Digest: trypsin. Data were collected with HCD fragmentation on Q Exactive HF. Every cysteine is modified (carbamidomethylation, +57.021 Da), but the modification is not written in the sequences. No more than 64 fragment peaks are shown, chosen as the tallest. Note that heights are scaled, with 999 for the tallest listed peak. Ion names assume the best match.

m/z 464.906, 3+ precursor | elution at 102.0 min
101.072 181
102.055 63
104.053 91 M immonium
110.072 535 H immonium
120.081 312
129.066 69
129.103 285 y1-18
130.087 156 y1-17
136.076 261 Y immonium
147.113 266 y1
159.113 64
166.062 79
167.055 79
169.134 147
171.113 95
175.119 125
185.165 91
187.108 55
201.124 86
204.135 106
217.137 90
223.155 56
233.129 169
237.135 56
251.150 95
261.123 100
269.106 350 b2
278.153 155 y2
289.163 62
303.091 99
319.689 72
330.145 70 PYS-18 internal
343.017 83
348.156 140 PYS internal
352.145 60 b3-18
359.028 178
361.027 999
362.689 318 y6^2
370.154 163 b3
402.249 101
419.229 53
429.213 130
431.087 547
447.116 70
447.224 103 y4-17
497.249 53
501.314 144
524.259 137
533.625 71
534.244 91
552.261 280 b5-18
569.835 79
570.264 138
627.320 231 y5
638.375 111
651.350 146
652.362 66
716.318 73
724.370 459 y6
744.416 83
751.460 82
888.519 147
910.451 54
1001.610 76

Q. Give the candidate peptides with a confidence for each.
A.
1. MHTISVPYSVMK, confident, 99%
Probable co-eluting peptide: LGAQSVYHLHIHVLGGR [z=4] - 171.113 [b2], 175.119 [y1], 289.163 [y3], 402.249 [y4], 501.314 [y5], 638.375 [y6], 751.460 [y7], 888.519 [y8]